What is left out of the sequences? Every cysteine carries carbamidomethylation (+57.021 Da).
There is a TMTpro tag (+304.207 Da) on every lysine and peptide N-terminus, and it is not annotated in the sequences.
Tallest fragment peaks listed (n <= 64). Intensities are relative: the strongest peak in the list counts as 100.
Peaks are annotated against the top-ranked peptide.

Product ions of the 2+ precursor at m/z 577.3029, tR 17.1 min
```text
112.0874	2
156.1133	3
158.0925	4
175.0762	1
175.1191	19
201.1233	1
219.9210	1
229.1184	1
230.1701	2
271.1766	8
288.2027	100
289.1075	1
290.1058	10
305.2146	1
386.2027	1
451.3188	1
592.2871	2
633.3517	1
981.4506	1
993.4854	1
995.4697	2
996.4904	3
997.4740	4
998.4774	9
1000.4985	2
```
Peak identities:
mz,ion
112.09,Imm-R-17
158.09,y1-17
175.12,y1
305.21,tag ion
592.29,y5
633.35,b3
Sequence: QEATNMR
Confidence: 0.90
Modified residues: only the fixed ones | Precursor error: +2.6 ppm | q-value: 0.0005 | Protein: CRS2-associated factor 1, chloroplastic (At2g20020, Q9SL79) | Organism: Arabidopsis thaliana | Observed mass: 1152.591 Da | Stretches of unproven order: Q1-E2, T4-M6

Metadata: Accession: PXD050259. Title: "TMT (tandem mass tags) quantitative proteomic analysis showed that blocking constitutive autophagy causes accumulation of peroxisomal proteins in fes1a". Species of origin: Arabidopsis thaliana. The sample: material: seedlings; medium: MS solid medium. enzyme=trypsin. Instrument used: Q Exactive HF. Fragmentation used: HCD.